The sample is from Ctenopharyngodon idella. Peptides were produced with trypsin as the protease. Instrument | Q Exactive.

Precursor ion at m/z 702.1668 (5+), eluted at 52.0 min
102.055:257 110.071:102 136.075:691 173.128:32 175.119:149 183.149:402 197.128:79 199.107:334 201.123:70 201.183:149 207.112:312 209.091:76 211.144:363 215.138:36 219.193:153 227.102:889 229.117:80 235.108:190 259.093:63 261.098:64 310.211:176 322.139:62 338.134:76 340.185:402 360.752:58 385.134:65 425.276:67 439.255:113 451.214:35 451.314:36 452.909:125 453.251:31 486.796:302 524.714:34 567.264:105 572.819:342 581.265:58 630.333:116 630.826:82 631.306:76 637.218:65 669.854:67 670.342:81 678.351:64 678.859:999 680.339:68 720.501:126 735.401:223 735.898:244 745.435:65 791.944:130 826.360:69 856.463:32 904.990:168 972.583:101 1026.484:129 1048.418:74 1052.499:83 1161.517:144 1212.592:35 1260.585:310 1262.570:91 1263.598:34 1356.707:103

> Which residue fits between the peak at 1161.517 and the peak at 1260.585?
The two peaks differ by 99.068; this matches valine (V), residue mass 99.068.

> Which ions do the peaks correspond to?
immonium E 102.055
immonium H 110.071
immonium Y 136.075
int SI-28 173.128
y1 175.119
int PI-28 183.149
int VP 197.128
int EP-28 199.107
int SI 201.123
a2 207.112
int EP-18 209.091
int PI 211.144
int EP 227.102
int VE 229.117
b2 235.108
int IVP 310.211
b3 322.139
int PEI 340.185
y3(2+) 360.752
int PDGD 385.134
int PIVE 439.255
y9(3+) 452.909
y5(2+) 486.796
b9(2+) 524.714
y7(2+) 572.819
b10(2+) 581.265
y8(2+) 630.333
int PDGDHD 637.218
y9-18(2+) 669.854
y9-17(2+) 670.342
y9(2+) 678.859
y3 720.501
y10(2+) 735.401
y10(2+)+i 735.898
y11(2+) 791.944
y12(2+) 856.463
y13(2+) 904.990
y5 972.583
b10 1161.517
b11 1260.585
y9 1356.707

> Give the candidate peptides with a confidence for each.
YASIC[+57.0215]QMHGIVPIVEPEILPDGDHDLK[+304.2054]R 99%

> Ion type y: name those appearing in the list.
y1, y3, y5, y7, y8, y9, y10, y11, y12 and y13.

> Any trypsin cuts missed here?
Missed sites: 1, after K27.

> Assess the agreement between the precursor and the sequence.
With a calculated m/z of 702.1674, the error comes to -0.8 ppm.